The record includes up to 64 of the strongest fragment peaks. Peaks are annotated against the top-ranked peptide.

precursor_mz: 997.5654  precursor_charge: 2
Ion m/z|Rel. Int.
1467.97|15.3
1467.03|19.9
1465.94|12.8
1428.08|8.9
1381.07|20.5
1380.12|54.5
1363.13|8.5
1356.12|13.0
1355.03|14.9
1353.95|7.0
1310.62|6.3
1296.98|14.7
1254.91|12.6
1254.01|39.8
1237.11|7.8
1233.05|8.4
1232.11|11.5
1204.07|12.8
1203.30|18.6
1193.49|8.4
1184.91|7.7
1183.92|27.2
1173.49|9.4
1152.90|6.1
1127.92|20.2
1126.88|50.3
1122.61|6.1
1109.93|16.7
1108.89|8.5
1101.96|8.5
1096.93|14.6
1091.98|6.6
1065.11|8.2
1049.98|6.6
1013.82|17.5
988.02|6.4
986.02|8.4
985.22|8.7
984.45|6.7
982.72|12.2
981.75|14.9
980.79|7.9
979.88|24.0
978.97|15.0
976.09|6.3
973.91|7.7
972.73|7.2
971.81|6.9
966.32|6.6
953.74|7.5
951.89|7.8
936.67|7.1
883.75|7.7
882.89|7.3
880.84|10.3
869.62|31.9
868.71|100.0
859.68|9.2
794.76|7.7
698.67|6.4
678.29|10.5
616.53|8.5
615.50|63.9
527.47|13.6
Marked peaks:
y5 615.50
y8 +PGV 868.71
y9 +I 981.75
y10 +D 1096.93
y11 +S 1183.92
y12 +L 1296.98
y13 +M 1428.08
b6 698.67
b9 +LSD 1013.82
b10 +I 1126.88
b13 +PGV 1380.12
b7-NH3 794.76
b8-H2O 880.84
b10-H2O 1108.89
b10-NH3 1109.93
y5 isotope 616.53
y8 isotope 869.62
b10 isotope 1127.92
y11 isotope 1184.91
b13 isotope 1381.07
Matches:
1. LLLNLMLSDIPGVPIEEK	90%
Share of listed intensity explained: 52%; Bond coverage: 7 of 17; Residues whose order the peaks leave open: L1-L5, P11-V13, P14-K18

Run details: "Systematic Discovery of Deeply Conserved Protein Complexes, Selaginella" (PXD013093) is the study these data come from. Sample from Selaginella moellendorffii. The protease here was trypsin. These spectra were measured on Orbitrap Fusion Lumos. MS2 resolution: low (0.5 m/z tolerance).